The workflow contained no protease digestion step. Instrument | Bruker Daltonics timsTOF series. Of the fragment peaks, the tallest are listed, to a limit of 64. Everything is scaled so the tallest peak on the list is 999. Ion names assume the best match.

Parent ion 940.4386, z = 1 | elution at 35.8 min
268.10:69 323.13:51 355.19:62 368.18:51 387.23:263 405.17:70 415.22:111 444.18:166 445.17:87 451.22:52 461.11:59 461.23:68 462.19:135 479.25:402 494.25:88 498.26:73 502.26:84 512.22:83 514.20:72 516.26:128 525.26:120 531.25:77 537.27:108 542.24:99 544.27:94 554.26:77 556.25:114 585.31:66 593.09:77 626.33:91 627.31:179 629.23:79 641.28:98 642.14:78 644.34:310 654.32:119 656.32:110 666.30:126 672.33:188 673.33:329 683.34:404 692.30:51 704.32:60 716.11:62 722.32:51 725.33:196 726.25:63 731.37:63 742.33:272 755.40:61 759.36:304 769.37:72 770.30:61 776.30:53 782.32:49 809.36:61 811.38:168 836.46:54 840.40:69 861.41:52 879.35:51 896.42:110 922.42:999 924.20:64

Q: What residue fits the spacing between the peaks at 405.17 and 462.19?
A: The gap comes to 57.02. The residue that fits is glycine (G), residue mass 57.02.

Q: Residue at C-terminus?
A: Tyrosine, Y.

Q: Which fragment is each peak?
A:
mz,ion
355.19,internal GPIS
405.17,b3
444.18,b4-H2O
445.17,b4-NH3
461.23,y4-H2O
462.19,b4
479.25,y4
644.34,a6
654.32,b6-H2O
672.33,b6
683.34,y6
731.37,a7
742.33,b7-NH3
759.36,b7
922.42,precursor-H2O

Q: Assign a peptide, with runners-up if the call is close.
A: QEFGPISY
Chance of being right: 99%